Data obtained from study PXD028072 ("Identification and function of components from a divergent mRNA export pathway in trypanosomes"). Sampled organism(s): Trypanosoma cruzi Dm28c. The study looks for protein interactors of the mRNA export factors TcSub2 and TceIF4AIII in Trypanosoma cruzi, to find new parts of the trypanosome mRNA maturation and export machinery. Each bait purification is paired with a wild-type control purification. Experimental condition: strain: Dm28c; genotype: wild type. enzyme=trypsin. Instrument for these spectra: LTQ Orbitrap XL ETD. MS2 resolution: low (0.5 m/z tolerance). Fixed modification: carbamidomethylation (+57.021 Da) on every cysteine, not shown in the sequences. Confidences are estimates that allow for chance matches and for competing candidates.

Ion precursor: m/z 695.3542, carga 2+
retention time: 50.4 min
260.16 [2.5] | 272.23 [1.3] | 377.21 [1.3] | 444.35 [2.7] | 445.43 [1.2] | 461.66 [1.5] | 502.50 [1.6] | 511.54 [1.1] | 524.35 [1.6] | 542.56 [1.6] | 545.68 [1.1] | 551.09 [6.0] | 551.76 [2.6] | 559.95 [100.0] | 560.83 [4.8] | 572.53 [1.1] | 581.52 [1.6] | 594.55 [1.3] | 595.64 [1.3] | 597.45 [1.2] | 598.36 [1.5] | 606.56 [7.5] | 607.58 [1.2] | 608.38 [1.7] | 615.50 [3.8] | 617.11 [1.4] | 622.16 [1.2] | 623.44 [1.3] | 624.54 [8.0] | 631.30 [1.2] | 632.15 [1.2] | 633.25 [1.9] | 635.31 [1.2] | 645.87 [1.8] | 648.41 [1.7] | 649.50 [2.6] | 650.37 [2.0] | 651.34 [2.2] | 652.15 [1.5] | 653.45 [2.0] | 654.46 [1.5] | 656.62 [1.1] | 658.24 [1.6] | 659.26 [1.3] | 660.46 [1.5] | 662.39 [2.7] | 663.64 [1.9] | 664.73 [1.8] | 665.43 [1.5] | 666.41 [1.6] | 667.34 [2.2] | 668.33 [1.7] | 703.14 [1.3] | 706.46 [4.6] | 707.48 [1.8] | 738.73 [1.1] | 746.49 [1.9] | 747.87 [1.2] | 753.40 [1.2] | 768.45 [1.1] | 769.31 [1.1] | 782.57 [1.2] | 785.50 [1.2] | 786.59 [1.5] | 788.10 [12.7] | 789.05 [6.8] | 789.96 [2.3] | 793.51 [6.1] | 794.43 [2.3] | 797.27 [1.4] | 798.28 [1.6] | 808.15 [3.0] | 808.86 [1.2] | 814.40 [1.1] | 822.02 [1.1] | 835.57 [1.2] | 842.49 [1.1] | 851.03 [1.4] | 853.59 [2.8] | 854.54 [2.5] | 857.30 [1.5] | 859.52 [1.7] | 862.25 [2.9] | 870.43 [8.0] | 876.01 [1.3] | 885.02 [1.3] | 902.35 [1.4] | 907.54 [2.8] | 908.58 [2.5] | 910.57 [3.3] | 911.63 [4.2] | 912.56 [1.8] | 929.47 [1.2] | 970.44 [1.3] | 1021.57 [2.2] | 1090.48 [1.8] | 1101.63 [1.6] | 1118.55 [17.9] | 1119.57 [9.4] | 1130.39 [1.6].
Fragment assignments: 260.16 y2, 444.35 y4, 559.95 y10^2+, 624.54 y11^2+, 667.34 b7-NH3, 706.46 y6, 707.48 y6 13C, 793.51 y7, 794.43 y7 13C, 907.54 y8, 1021.57 y9, 1118.55 y10, 1119.57 y10 13C
Assignment: AAEPNNSFDAILK
Conf.: very strong
Mods: none
Theoretical neutral mass: 1388.6936 Da
Matched intensity: 47%
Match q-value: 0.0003
Source protein: Uncharacterized protein (TCDM_05968, V5AXN2)
Position in protein: 83-95
Measured neutral mass: 1388.694 Da
Residues the ladder does not order: F8-D9, A10-I11, L12-K13